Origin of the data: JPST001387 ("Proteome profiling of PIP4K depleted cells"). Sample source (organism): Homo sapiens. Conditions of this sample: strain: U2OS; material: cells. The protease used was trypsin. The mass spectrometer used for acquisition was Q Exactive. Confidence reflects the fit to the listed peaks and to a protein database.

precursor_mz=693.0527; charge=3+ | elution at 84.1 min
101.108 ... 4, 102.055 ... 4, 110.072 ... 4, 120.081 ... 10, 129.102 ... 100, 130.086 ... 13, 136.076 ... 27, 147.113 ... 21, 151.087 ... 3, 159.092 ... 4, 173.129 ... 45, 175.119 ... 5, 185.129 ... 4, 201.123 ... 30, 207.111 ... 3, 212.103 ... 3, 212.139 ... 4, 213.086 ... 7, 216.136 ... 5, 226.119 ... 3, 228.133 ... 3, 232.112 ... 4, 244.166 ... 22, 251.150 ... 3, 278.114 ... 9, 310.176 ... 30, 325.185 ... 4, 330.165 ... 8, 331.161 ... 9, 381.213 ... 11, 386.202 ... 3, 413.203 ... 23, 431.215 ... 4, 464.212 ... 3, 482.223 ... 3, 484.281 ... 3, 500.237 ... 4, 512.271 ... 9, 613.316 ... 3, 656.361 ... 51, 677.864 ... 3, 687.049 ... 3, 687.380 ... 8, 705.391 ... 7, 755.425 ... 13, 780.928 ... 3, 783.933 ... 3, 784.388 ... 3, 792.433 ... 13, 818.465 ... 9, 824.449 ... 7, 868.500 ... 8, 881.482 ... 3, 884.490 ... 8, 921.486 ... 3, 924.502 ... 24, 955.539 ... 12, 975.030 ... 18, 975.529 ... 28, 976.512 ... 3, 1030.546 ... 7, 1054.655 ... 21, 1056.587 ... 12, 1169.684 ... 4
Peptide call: KTSLSFLNRPDLPNLAYK
Confidence: almost certain, 99%
Next best: -
Modified residues: none
Elemental formula: C95H153N25O27
Theoretical neutral mass: 2076.1368 Da
Mass error: -0.2 ppm
Cleavages seen: 12 of 17
Source protein: Palmitoyl-protein thioesterase ABHD10, mitochondrial (ABHD10, Q9NUJ1)
Protein positions: 52-69
Protein's organism: Homo sapiens
Termini: one end was not made by the enzyme
Fragment annotation: y1 at 147.113; y2 at 310.176; y3 at 381.213; y6 at 705.391; y7 at 818.465; y9 at 1030.546; y13(2+) at 780.928; y14(2+) at 824.449; y16(2+) at 924.502; y17(2+) at 975.030; b3(2+) at 159.092; b14(2+) at 792.433; b16(2+) at 884.490; y1-H2O at 129.102; y1-NH3 at 130.086; b2-H2O at 212.139; a1 at 101.108; parent-H2O(3+) at 687.049; parent-NH3(3+) at 687.380; int. LPN at 325.185; F immonium at 120.081; Y immonium at 136.076; y17(2+) 13C at 975.529